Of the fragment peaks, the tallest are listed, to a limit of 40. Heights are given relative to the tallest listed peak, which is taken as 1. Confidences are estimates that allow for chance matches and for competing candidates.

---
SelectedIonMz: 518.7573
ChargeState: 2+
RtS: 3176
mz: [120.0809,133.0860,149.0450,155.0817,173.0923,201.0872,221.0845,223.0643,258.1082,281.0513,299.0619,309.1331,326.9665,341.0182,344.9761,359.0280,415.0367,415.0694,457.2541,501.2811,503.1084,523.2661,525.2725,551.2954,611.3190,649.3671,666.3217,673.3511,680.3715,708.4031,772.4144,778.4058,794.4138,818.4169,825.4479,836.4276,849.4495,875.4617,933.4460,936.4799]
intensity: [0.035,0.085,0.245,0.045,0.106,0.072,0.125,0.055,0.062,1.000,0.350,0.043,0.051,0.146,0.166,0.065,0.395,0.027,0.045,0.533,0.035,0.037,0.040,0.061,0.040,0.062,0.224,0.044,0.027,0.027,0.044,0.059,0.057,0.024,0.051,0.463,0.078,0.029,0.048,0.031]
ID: AEGLDTQRF
P(correct): 99%
Modified residues: none | Theoretical neutral mass: 1035.4985 Da | Share of listed intensity explained: 20% | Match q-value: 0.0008 | From protein: T-cell surface glycoprotein CD8 alpha chain (CD8A, P01732) | Position in protein: 81-89 | Taxon: Homo sapiens | Neutral mass: 1035.500 Da
Peak assignments: y4 = 551.2954, y5 = 666.3217, y7 = 836.4276, b2 = 201.0872, b3 = 258.1082, y7-H2O = 818.4169, a2 = 173.0923, Imm-F = 120.0809
Likely also present: TSAEFEVVR, 2+, precursor 519.27. Ions: y5 = 649.3671, y6 = 778.4058, y7 = 849.4495, y8 = 936.4799

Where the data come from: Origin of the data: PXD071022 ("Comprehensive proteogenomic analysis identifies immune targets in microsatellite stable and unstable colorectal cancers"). The sample originates from Homo sapiens. No digest: the peptides were measured without adding a protease. The data come from Orbitrap Ascend.